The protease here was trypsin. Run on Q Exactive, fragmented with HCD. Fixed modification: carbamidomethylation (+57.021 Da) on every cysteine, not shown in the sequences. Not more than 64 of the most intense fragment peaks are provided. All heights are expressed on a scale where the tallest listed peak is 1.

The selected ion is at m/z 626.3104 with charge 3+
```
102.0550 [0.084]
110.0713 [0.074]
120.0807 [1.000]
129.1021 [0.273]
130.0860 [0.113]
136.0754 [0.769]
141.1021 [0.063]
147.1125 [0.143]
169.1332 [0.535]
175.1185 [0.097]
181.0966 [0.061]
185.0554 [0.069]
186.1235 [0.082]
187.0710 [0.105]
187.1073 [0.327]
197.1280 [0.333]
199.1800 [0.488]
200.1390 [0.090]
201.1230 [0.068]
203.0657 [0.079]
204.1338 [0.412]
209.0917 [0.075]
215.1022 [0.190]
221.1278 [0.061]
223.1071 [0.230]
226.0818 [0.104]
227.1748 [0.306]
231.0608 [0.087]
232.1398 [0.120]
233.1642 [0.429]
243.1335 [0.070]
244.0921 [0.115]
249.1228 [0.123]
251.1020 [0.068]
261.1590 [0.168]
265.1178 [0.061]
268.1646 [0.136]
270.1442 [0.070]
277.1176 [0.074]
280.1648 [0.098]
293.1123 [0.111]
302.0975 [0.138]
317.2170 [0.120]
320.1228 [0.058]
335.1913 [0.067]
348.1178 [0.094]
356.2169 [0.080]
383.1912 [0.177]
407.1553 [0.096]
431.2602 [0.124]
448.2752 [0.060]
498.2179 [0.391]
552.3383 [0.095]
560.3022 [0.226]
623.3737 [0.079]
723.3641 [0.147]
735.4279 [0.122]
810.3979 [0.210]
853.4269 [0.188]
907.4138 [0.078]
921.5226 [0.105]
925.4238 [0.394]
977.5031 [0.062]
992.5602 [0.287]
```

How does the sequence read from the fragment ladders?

The neutral mass is 1875.909 Da for the 3+ precursor at m/z 626.3104.

y ladder, starting at 19.018 for water plus a proton, read from the C-terminus:
y1 147.1125: +128.0947 = K
y2 204.1338: +57.0213 = G
y3 317.2170: +113.0832 = L/I
y4 431.2602: +114.0432 = N
y5 560.3022: +129.0420 = E
y6 723.3641: +163.0619 = Y
y7 810.3979: +87.0338 = S
y8 925.4238: +115.0259 = D
MH+ - last y ion: 951.49 = a gap, left open

b series read N-terminus first; origin at a proton (1.007):
b2 227.1748: +226.1675 = perhaps L/I + L/I
b3 356.2169: +129.0421 = E
b5 552.3383: +196.1214 = a mass that would fit P + V
b6 623.3737: +71.0354 = A
b8 853.4269: +230.0532 = perhaps D + D

Between the cleavages of b 853.4269 and y 925.4238, by the precursor mass: 99.07 = V

That gives {226.1675}E{196.1214}A{230.0532}VDSYENLGK; these steps do not settle the rest. Mass does not tell L from I, so L stands for either.

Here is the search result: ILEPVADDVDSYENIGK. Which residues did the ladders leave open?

The gap of 226.1675 is IL, calculated 226.168.
The gap of 196.1214 is PV, calculated 196.121.
The gap of 230.0532 is DD, calculated 230.054.
The peptide's calculated mass is 1875.910 Da.

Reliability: 99%
Peak identities:
147.1125,y(1)
204.1338,y(2)
317.2170,y(3)
431.2602,y(4)
560.3022,y(5)
723.3641,y(6)
810.3979,y(7)
925.4238,y(8)
227.1748,b(2)
356.2169,b(3)
552.3383,b(5)
623.3737,b(6)
853.4269,b(8)
129.1021,y(1)-H2O
130.0860,y(1)-NH3
186.1235,y(2)-H2O
187.1073,y(2)-NH3
907.4138,y(8)-H2O
199.1800,a(2)
268.1646,internal PVA
302.0975,internal ADD
383.1912,internal PVAD
407.1553,internal YEN
498.2179,internal PVADD
102.0550,E immonium
136.0754,Y immonium